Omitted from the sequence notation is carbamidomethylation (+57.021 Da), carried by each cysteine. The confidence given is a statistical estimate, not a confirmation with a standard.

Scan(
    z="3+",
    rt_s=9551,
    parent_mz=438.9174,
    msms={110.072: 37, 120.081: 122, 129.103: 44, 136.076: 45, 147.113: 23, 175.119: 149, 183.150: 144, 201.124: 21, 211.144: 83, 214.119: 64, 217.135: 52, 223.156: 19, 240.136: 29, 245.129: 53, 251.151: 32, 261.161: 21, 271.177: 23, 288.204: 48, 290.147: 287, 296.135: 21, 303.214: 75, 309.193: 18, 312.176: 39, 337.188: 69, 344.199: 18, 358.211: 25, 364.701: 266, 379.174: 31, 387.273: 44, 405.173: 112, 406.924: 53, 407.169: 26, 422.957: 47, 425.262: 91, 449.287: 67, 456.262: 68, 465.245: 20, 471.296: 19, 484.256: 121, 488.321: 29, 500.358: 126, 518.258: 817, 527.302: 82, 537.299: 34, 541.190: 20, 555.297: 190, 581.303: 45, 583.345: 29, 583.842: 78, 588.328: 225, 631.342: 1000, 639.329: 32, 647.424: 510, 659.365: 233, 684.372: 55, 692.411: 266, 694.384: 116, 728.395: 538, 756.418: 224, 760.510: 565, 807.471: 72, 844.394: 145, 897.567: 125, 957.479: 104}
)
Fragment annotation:
y1 175.119
y2 288.204
y3 387.273
y4 500.358
y5 647.424
y6 760.510
y7 897.567
y7++ 449.287
y2-NH3 271.177
y10-H2O++ 583.345
y10-NH3++ 583.842
int ASH 296.135
Imm-H 110.072
Imm-F 120.081
Putative IDs:
  MQASHLFLVLR, 0.99
Mods: none | Chemical formula: C60H99N17O14S | Precursor mass error: +1.9 ppm | Explained intensity: 24% | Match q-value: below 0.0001 | Species: Toxoplasma gondii | Precursor neutral mass: 1313.730 Da

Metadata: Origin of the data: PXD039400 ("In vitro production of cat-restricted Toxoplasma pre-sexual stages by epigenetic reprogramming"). Organisms in this study: Homo sapiens and Toxoplasma gondii RH. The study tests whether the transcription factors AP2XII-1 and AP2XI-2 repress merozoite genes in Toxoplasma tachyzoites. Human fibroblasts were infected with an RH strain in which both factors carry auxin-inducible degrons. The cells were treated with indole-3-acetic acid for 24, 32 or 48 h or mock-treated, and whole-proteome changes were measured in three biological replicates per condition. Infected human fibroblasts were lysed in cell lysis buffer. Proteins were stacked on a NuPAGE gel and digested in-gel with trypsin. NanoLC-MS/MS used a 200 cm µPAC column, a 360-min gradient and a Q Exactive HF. Experimental condition: strain: RH AP2XII-1 mAID / AP2XI-2 mAID; material: infected human foreskin fibroblast cells; genotype: AP2XII-1 and AP2XI-2 conditional double knockdown (auxin-inducible degron); treatment: indole-3-acetic acid (AP2 depletion); time: 48 h; medium: DMEM with 10% fetal bovine serum. Protein cleavage by trypsin. Mass spectrometer: Q Exactive HF.